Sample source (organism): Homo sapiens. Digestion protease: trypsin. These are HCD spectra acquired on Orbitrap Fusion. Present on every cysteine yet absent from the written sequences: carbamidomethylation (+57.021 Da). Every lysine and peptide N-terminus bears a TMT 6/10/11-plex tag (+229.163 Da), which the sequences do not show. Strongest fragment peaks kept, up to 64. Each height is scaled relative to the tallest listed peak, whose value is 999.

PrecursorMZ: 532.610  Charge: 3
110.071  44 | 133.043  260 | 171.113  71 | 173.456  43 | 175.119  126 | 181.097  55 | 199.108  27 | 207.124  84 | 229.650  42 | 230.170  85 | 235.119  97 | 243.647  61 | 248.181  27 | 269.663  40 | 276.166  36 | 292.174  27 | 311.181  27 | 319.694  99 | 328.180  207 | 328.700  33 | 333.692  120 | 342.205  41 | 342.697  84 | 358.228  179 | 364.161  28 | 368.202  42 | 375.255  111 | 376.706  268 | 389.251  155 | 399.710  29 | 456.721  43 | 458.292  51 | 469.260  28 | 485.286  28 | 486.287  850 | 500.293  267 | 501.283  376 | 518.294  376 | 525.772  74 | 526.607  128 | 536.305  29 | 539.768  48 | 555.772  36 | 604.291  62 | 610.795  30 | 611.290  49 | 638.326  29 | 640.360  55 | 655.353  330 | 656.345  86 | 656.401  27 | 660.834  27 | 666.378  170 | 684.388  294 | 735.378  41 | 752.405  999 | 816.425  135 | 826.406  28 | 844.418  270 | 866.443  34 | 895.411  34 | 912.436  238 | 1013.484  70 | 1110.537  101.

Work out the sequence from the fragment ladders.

For precursor m/z 532.610 and charge 3+: neutral mass 1594.808 Da.

y series from the C-terminal end, starting value H2O + H+ (19.018):
y1 175.119: +156.101 = R
y2 276.166: +101.047 = T
y3 389.251: +113.085 = L/I
y4 518.294: +129.043 = E
y5 655.353: +137.059 = H
y6 752.405: +97.052 = P
y7 912.436: +160.031 = C(+57.02)
y8 1013.484: +101.048 = T
y9 1110.537: +97.053 = P
Step from the final y ion to the whole peptide (MH+): 485.28 = possibly Q + Q, after taking off the terminal +229.16

The b ions, taken from the N-terminus, build up from a proton (1.007):
b1 358.228: +357.221 = Q with the terminal +229.16
b2 486.287: +128.059 = Q
b4 684.388: +198.101 = tentatively P + T, order unknown
b5 844.418: +160.030 = C(+57.02)

The peptide that matches is QQPTCPHELTR, with a calculated mass of 1594.809 Da. Telling L from I takes more than these masses.

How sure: 99%
Fragment matches: 752.405 (y6); 486.287 (b2); 518.294 (y4); 655.353 (y5); 684.388 (b4); 844.418 (b5); 376.706 (y6^2); 133.043 (immonium C(cam)); 912.436 (y7); 328.180 (y5^2); 358.228 (b1); 666.378 (b4-H2O); 389.251 (y3); 816.425 (a5); 526.607 (precursor-H2O^3); 175.119 (y1); 1110.537 (y9); 235.119 (internal-PH); 230.170 (tag ion); 207.124 (internal-PH-CO); 171.113 (internal-PT-CO); 1013.484 (y8); 604.291 (b8^2); 181.097 (internal-PT-H2O); 458.292 (a2); 611.290 (y10-NH3^2); 539.768 (b7^2); 110.071 (immonium H); 456.721 (y7^2); 735.378 (y6-NH3); 555.772 (y9^2); 276.166 (y2); 895.411 (y7-NH3); 610.795 (y10-H2O^2); 638.326 (y5-NH3); 364.161 (internal-PHE); 826.406 (b5-H2O); 469.260 (b2-NH3); 660.834 (b9^2); 199.108 (internal-PT)